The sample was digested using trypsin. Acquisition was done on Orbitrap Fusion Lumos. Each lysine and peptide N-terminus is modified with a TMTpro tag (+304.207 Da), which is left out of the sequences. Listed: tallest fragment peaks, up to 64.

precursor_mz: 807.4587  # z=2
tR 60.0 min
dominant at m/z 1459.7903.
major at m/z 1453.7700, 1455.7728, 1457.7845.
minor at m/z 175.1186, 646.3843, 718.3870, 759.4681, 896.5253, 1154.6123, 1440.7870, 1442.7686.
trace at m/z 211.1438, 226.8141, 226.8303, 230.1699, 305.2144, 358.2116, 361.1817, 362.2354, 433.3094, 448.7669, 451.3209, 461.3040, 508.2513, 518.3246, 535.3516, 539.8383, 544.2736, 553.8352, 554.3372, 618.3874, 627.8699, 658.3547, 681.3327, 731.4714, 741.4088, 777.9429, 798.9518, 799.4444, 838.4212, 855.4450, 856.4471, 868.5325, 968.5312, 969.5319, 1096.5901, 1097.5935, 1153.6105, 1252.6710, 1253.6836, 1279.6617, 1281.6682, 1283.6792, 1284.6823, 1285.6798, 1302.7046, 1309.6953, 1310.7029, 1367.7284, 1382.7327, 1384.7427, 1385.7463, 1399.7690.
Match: GVGQIHPIFADR - confident, 99%
PTMs: only the fixed ones
Calculated mass: 1612.9010 Da
Mass error: +1.1 ppm
Intensity explained: 33%
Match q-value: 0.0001
Precursor neutral mass: 1612.903 Da
Explained peaks:
- 175.1186: y1
- 305.2144: intact tag
- 358.2116: int(PIF)
- 361.1817: y3
- 362.2354: b1
- 433.3094: a2
- 448.7669: b6^2
- 461.3040: b2
- 508.2513: y4
- 518.3246: b3
- 544.2736: int(PIFAD)
- 553.8352: b8^2
- 554.3372: b8^2 M+1
- 618.3874: a4
- 646.3843: b4
- 718.3870: y6
- 731.4714: a5
- 759.4681: b5
- 838.4212: y7-NH3
- 855.4450: y7
- 856.4471: y7 M+1
- 868.5325: a6
- 896.5253: b6
- 968.5312: y8
- 1096.5901: y9
- 1153.6105: y10
- 1252.6710: y11